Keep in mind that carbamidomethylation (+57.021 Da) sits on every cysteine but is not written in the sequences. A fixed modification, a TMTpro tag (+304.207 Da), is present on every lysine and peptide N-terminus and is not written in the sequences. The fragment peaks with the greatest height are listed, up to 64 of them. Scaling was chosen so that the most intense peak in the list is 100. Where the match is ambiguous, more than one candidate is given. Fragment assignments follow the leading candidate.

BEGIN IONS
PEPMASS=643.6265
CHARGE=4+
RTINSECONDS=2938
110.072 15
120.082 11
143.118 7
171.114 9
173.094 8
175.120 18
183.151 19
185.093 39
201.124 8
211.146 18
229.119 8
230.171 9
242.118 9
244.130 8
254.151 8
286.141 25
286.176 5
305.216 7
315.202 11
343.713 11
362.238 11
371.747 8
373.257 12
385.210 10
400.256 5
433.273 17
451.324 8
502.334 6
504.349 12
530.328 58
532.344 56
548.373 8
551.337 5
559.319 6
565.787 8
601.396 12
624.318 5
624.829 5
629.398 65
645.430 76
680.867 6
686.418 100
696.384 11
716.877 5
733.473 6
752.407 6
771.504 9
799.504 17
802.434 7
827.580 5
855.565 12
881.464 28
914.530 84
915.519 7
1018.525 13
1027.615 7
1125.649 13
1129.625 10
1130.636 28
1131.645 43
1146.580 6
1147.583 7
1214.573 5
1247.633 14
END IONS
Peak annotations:
175.120: y1
373.257: y3
559.319: y5
696.384: y6
881.464: y8
1018.525: y9
1146.580: y10
1247.633: y11
624.318: y11++
680.867: y12++
802.434: y15++
915.519: y17++
433.273: b2
532.344: b3
645.430: b4
855.565: b6
504.349: a3
244.130: int(TAA)
286.141: int(ADV)
286.176: int(LTA)
385.210: int(ADVV)
110.072: H immonium
305.216: tag ion
1147.583: y10 iso1
ID: AGVLPLLTAAITQHGQHADVVR
Reliability: 99%
Other contenders: none found
Mods: only the fixed ones; Chemical formula: C108[13C]7H192N32[15N]2O32; Theoretical neutral mass: 2570.4617 Da; Intensity explained: 35%; From protein: Armadillo repeat-containing protein 6 (Armc6, Q8BNU0); Protein positions: 194-215; Taxon: Mus musculus; Order taken from the database: A1-G2, T8-A10, G15-Q16, A18-D19

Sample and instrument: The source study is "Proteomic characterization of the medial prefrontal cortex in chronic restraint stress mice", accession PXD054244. Sample organism: Mus musculus. Sample conditions: material: medial prefrontal cortex. Proteolysis: trypsin. Note that the instrument was Orbitrap Fusion Lumos.